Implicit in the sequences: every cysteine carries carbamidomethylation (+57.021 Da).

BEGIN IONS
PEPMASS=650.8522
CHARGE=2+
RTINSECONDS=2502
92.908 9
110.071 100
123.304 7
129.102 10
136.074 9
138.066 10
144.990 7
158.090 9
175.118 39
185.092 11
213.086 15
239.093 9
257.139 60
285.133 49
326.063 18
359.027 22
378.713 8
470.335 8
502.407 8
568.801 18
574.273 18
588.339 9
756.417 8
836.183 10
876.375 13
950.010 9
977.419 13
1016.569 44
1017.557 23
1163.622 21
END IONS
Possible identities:
1. HFSLIDEVGKR - probable, 90%
Formula: C58H93N17O17
Monoisotopic mass: 1299.6935 Da
Intensity explained: 52%
Cleavages seen: 3 of 10
Measured neutral mass: 1299.690 Da
Fragment matches: y1 +R (175.12); y5 (588.34); y9 (1016.57); b2 +HF (285.13); y1-17 (158.09); a2 (257.14); Imm-H (110.07)

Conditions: Source species: Nitrospira moscoviensis. Sample details: run type: fraction series; strain: M-1; genome: NZ_CP011801.1; material: cells; medium: NOB mineral salts medium with nitrite; setting: membrane bioreactor, steady state; extract: soluble protein fraction, high pH reversed-phase fractionated; fraction: high pH fraction 8. Protease for the digest: trypsin. Instrument: Q Exactive.